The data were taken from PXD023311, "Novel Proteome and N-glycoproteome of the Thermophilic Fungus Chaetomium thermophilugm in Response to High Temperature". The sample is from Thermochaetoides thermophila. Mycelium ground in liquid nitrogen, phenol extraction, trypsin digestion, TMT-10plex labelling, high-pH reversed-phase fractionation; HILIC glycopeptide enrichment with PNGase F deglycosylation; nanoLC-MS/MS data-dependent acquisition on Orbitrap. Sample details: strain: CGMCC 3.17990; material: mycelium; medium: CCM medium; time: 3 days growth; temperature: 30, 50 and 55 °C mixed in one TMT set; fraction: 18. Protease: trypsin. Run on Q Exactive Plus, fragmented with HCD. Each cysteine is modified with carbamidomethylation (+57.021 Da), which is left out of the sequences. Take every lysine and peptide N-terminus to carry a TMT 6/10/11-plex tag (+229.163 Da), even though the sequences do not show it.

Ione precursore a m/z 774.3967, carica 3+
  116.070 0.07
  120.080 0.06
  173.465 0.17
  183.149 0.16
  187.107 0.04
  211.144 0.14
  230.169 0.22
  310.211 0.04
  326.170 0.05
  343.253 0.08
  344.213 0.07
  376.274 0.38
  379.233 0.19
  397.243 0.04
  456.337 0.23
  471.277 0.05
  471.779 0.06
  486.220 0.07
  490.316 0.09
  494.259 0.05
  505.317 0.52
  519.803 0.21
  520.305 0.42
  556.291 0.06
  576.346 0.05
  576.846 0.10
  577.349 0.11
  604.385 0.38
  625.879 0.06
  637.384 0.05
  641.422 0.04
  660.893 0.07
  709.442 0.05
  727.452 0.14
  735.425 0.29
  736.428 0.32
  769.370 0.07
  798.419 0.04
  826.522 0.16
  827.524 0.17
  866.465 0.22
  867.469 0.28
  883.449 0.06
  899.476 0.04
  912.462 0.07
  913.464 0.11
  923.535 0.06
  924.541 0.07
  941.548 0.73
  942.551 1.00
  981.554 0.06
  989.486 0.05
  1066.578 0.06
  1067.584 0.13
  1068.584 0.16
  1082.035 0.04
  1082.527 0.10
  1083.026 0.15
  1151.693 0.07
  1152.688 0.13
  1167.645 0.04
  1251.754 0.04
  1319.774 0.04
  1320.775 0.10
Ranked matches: {"NPDLENLLFDDFFNK with a sodium ion in place of a proton (+21.982 Da); the site is not settled": "40%"}
Precursor neutral mass: 2320.168 Da
Peaks accounted for:
* 120.080 = imm(F)
* 230.169 = whole tag
* 344.213 = b(1)
* 376.274 = y(1)
* 490.316 = y(2)
* 556.291 = b(3)
* 637.384 = y(3)
* 798.419 = b(5)
* 883.449 = y(12)(2+)
* 899.476 = y(5)
* 912.462 = b(6)
* 989.486 = y(14)(2+)